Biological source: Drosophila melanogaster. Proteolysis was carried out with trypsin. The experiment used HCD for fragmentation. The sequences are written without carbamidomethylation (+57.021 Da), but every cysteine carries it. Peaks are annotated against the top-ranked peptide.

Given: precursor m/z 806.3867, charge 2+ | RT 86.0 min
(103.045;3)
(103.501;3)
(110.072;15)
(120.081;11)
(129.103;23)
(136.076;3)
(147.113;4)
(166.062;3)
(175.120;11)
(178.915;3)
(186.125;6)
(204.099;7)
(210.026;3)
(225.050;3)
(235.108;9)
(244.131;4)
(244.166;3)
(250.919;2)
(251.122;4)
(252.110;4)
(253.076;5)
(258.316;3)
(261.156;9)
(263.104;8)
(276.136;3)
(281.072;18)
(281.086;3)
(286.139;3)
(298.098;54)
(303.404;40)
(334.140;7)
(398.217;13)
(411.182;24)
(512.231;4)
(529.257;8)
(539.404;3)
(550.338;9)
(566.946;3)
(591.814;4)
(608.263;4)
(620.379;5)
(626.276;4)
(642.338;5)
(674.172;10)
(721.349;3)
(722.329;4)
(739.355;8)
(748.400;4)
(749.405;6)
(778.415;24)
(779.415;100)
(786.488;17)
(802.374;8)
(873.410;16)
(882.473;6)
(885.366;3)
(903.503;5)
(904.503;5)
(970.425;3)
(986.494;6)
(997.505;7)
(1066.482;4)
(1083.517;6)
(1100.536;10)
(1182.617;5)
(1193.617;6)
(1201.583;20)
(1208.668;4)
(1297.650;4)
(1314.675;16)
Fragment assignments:
147.11,y_1 +K
261.16,y_2 +N
398.22,y_3 +H
529.26,y_4 +M
642.34,y_5 +L
802.37,y_6 +C
873.41,y_7 +A
986.49,y_8 +I
1100.54,y_9 +N
1201.58,y_10 +T
1314.68,y_11 +L
298.10,b_2 +CH
411.18,b_3 +L
512.23,b_4 +T
626.28,b_5 +N
739.36,b_6 +I
970.43,b_8 +AC
1083.52,b_9 +L
129.10,y_1-H2O
244.13,y_2-NH3
1297.65,y_11-NH3
608.26,b_5-H2O
721.35,b_6-H2O
722.33,b_6-NH3
1066.48,b_9-NH3
110.07,H immonium
Peptide call: CHLTNIACLMHNK (confidence 0.99)
Modified residues: only the fixed ones; Calculated monoisotopic mass: 1610.7480 Da; Bonds covered: 11 of 12; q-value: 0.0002; From protein: Cathepsin D (cathD, Q7K485); Organism: Drosophila melanogaster; Residues whose order the peaks leave open: C1-H2